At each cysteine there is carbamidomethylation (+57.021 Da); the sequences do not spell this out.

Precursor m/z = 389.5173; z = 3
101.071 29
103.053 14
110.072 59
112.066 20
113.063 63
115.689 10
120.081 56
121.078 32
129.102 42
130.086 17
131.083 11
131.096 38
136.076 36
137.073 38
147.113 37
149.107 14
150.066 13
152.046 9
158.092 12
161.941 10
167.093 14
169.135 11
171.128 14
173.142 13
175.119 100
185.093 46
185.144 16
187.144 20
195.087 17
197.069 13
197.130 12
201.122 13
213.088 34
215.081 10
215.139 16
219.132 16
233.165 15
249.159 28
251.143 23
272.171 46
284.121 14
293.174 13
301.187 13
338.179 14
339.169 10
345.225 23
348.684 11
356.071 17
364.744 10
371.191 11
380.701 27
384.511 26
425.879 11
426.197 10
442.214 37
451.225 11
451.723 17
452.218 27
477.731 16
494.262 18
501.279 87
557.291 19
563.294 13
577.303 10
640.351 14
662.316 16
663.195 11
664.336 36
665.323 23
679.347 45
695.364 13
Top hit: DPAGMGHPTAGR (prob. 0.90)
PTMs: none
Formula: C47H75N17O16S
Intensity explained: 27%
Cleavages seen: 5 of 11
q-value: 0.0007
Order not shown by the fragments: D1-P2, G4-M5, G6-H7, P8-G11
Peak assignments: y1 (175.119) | y5 (501.279) | y5++ (251.143) | y7 (695.364) | y9++ (442.214) | y10++ (477.731) | b2 (213.088) | b3 (284.121) | y1-NH3 (158.092) | a2 (185.093) | imm H (110.072)

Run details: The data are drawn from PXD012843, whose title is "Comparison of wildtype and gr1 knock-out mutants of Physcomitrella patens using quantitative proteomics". Material from Physcomitrium patens was analysed. Conditions of this sample: material: protonema; treatment: high light; time: 1 h; mixed genotypes: wild type background (plastid roGFP2 sensor line) and gr1 knockout. Digestion was done with trypsin. Precursors were fragmented using HCD; instrument: Q Exactive.